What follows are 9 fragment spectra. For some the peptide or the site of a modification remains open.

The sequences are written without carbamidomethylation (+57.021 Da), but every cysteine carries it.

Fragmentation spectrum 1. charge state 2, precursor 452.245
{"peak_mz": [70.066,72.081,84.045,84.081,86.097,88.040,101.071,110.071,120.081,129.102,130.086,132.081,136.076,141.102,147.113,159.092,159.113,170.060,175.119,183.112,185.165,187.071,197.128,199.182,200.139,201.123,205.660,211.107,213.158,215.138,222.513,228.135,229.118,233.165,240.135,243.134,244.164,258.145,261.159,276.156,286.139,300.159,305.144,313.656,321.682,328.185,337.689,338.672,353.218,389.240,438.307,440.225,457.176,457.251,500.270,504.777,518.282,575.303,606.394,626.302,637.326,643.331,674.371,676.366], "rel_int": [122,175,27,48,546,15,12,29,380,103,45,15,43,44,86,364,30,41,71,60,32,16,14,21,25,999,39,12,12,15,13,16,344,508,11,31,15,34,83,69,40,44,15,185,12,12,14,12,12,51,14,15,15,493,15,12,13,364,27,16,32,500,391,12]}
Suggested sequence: DLVGELEK picked at isotope +1 [high]
Annotation: a2 (201.123), imm. L/I (86.097), y6 (674.371), y5 (575.303), b2 (229.118), imm. V (72.081), y1-H2O (129.102), y1 (147.113), y2 (276.156), y3 (389.240), imm. K-NH3 (84.081), y1-NH3 (130.086), internal-VGE (286.139), y2-H2O (258.145), internal-LV-CO (185.165), internal-EL (243.134), imm. E-H2O (84.045), internal-GE (187.071), a1 (88.040), internal-EL-CO (215.138), y4-H2O (500.270), y6++ (337.689), y4 (518.282), b3 (328.185), internal-LV (213.158), b2-H2O (211.107)

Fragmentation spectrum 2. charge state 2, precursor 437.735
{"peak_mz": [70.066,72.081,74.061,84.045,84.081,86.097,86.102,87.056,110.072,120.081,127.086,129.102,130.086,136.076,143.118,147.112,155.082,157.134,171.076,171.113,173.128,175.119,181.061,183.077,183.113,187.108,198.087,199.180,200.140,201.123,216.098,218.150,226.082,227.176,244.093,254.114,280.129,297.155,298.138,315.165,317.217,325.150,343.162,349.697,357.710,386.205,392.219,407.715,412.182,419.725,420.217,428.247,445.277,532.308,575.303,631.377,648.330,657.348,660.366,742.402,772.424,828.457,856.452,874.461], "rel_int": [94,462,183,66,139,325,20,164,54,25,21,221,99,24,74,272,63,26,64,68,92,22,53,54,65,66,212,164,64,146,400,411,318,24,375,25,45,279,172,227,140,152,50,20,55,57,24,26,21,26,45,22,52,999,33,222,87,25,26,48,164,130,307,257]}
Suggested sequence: [Formyl]-NTVSQVAK [fairly high] or NT[Formyl]VSQVAK [very low]
Annotation, taking the likeliest candidate: y5 (532.308), imm. V (72.081), y2 (218.150), a2 (216.098), b2 (244.093), b2-H2O (226.082), y1 (147.112), precursor (874.461), a3 (315.165), y6 (631.377), y1-H2O (129.102), imm. T (74.061), imm. N (87.056), b3-H2O (325.150), y2-NH3 (201.123), y3 (317.217), imm. K-NH3 (84.081), y1-NH3 (130.086), internal-VA-CO (143.118), internal-VA (171.113), internal-VS (187.108), imm. Q-NH3 (84.045), y2-H2O (200.140), internal-SQVA (386.205), y7-H2O++ (357.710), y4 (445.277), b3 (343.162), y4-NH3 (428.247), b4-H2O (412.182)

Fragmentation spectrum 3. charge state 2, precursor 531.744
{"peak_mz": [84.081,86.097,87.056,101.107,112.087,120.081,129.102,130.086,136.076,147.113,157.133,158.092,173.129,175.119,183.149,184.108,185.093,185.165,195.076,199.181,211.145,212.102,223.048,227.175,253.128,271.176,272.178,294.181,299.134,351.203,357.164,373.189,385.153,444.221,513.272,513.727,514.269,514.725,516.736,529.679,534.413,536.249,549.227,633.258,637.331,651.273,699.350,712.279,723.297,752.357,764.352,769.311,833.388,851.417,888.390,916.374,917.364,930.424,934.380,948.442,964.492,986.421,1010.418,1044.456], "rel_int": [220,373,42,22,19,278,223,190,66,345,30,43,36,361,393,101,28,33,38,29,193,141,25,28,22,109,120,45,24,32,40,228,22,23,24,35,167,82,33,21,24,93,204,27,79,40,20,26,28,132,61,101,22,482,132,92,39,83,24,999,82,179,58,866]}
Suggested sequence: NPSLDYGFK plus a sodium ion in place of a proton (+21.982 Da), site not determined [fairly high]
Annotation: y8 (948.442), imm. L/I (86.097), y1 (147.113), imm. F (120.081), y1-H2O (129.102), imm. K-NH3 (84.081), b5 (549.227), y1-NH3 (130.086), y4 (514.269), b2 (212.102), a8 (888.390), a2 (184.108), b7 (769.311), b8 (916.374), y8-H2O (930.424), imm. Y (136.076), y6 (764.352), y2 (294.181), a1 (87.056), y5 (651.273), b2-NH3 (195.076), y3 (351.203), internal-PS (185.093), y5-H2O (633.258), b3 (299.134), imm. K (101.107)

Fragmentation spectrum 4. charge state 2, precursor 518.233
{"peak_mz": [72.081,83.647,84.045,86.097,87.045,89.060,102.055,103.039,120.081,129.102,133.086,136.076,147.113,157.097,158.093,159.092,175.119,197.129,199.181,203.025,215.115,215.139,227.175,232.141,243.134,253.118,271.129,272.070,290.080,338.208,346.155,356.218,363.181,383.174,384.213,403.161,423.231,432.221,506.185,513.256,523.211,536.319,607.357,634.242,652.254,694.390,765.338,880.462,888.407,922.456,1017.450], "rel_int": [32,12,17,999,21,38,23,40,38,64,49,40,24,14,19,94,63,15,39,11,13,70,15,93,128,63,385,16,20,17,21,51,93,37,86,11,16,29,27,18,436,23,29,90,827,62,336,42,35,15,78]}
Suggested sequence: [Formyl]-ELLECMGR [fairly high]
Annotation: imm. L/I (86.097), y5 (652.254), y4 (523.211), b2 (271.129), y6 (765.338), a2 (243.134), y2 (232.141), y3 (363.181), y5-H2O (634.242), b3 (384.213), y1 (175.119), b2-H2O (253.118), a3 (356.218), internal-LL-CO (199.181), y6++ (383.174), y4-NH3 (506.185), imm. E (102.055), y3-NH3 (346.155), internal-EC (290.080), y1-NH3 (158.093), b4 (513.256), imm. E-H2O (84.045), internal-EC-H2O (272.070), internal-LL (227.175), y2-NH3 (215.115), internal-LEC (403.161)

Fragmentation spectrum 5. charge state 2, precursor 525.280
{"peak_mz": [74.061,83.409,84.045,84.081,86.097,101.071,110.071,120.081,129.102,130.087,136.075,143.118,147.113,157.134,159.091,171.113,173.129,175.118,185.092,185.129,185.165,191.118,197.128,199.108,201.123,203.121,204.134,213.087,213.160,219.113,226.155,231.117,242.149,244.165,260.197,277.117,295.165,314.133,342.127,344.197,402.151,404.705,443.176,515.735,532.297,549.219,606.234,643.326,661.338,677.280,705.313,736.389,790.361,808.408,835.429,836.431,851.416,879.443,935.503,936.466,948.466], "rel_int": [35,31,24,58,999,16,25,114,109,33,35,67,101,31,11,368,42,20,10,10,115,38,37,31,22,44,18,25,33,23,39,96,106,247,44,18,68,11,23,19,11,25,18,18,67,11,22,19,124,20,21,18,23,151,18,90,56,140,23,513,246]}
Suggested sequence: IGAFEE[Methyl]ELK [low] or IGAFEEE[Methyl]LK [low]
Annotation, taking the likeliest candidate: imm. L/I (86.097), y8 (936.466), b2 (171.113), y6 (808.408), y7 (879.443), y5 (661.338), imm. F (120.081), y1-H2O (129.102), b3 (242.149), y1 (147.113), a2 (143.118), y4 (532.297), imm. K-NH3 (84.081), y2 (260.197), internal-AF-CO (191.118), y1-NH3 (130.087), y6++ (404.705), imm. E-H2O (84.045), b7 (790.361), internal-AF (219.113), y5-H2O (643.326), internal-FE (277.117), internal-EE[Methyl]E (402.151), internal-FEE[Methyl]E (549.219)

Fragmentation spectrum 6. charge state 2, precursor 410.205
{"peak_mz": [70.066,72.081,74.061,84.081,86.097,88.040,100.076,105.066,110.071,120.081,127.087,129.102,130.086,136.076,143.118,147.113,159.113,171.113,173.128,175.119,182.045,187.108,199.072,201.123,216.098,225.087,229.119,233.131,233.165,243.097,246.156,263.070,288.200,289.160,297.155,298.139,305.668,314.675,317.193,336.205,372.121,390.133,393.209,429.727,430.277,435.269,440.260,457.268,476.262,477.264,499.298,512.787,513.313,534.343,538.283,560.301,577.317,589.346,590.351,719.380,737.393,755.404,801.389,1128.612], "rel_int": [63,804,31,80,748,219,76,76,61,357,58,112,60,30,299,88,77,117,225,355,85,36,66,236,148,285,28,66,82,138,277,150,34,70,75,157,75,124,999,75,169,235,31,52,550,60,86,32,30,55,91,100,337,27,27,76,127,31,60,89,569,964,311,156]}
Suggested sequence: [Formyl]-VDM[Oxidation]IAAR [fairly high]
Annotation: y3 (317.193), imm. V (72.081), imm. L/I (86.097), y4 (430.277), y1 (175.119), y5-CH4SO (513.313), b2-H2O (225.087), y2 (246.156), b3 (390.133), imm. D (88.040), b3-H2O (372.121), internal-DM[Oxidation] (263.070), b2 (243.097), y5 (577.317), a1 (100.076), y5++ (289.160)

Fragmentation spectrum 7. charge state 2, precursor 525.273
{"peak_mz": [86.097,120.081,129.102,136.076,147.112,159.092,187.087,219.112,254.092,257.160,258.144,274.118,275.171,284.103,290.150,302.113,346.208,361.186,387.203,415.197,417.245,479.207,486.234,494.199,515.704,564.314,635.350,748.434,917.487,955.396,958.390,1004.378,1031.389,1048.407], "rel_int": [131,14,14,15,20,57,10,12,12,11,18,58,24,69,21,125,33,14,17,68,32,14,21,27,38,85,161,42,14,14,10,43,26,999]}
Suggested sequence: [Formyl]-SWLAFAAQK [medium] or S[Formyl]WLAFAAQK [very low]
Annotation, taking the likeliest candidate: y6 (635.350), imm. L/I (86.097), b2 (302.113), y5 (564.314), b2-H2O (284.103), b3 (415.197), a2 (274.118), imm. W (159.092), y7 (748.434), y3 (346.208), y4 (417.245), y2 (275.171), b4 (486.234), internal-AFA (290.150), y1 (147.112), y2-NH3 (258.144), a3 (387.203), imm. F (120.081), y8-NH3 (917.487), internal-AFAA (361.186), y1-H2O (129.102), internal-AF (219.112), y2-H2O (257.160)

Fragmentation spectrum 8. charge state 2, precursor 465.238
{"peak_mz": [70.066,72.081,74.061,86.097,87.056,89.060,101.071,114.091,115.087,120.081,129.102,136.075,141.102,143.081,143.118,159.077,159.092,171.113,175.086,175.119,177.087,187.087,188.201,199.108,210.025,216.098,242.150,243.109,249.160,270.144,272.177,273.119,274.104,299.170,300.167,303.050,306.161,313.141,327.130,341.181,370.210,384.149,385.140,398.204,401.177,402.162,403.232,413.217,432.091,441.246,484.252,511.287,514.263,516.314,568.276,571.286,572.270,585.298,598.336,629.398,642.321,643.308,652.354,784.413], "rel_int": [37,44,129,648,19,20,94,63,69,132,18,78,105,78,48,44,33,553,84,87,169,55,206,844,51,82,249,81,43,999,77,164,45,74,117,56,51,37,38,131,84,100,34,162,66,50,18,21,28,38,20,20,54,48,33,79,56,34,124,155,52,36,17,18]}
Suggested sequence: [Formyl]-GIAAGLQNTG [fairly high]
Annotation: b3 (270.144), b2 (199.108), imm. L/I (86.097), a2 (171.113), a3 (242.150), y2 (177.087), y3-H2O (273.119), b5 (398.204), b4 (341.181), imm. T (74.061), imm. Q (101.071), a5 (370.210), internal-NT (216.098), internal-QN (243.109), y6-H2O (571.286), internal-AA (143.081), internal-GLQ (299.170), internal-AA-CO (115.087), y4-H2O (401.177), y6-NH3 (572.270), y5-H2O (514.263), y7-H2O (642.321), y4-NH3 (402.162), y3-NH3 (274.104), y2-H2O (159.077), y7-NH3 (643.308), internal-GLQN (413.217), b6 (511.287), imm. N (87.056)

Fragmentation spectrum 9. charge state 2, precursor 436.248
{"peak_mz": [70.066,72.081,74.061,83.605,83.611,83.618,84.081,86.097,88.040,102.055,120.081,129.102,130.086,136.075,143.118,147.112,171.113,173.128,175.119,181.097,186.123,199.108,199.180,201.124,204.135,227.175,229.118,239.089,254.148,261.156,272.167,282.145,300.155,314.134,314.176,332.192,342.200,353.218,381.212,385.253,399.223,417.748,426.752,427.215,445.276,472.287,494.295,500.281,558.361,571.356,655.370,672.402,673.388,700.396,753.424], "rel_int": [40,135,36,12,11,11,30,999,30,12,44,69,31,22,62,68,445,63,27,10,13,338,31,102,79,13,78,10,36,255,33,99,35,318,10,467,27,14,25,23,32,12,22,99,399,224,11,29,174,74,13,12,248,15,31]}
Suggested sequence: [Formyl]-GIDLIAGGK [fairly high]
Annotation: imm. L/I (86.097), y4 (332.192), a2 (171.113), y5 (445.276), b2 (199.108), b3 (314.134), y3 (261.156), y7 (673.388), y6 (558.361), internal-ID-CO (201.124), b4 (427.215), y2 (204.135), internal-ID (229.118), y1-H2O (129.102), y1 (147.112), a4 (399.223), internal-LI-CO (199.180), y1-NH3 (130.086), imm. D (88.040), imm. K-NH3 (84.081), internal-IDL (342.200), internal-LI (227.175), y2-H2O (186.123), y7-H2O (655.370), b2-H2O (181.097)

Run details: The sample was prepared from Arabidopsis thaliana. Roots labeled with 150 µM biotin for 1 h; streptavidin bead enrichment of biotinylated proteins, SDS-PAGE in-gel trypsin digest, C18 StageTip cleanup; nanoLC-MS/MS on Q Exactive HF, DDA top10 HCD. Proteins were proteolysed with trypsin. The instrument was Q Exactive HF. The peak lists were processed by MaxQuant, which moves fragments of known charge to their 1+ m/z.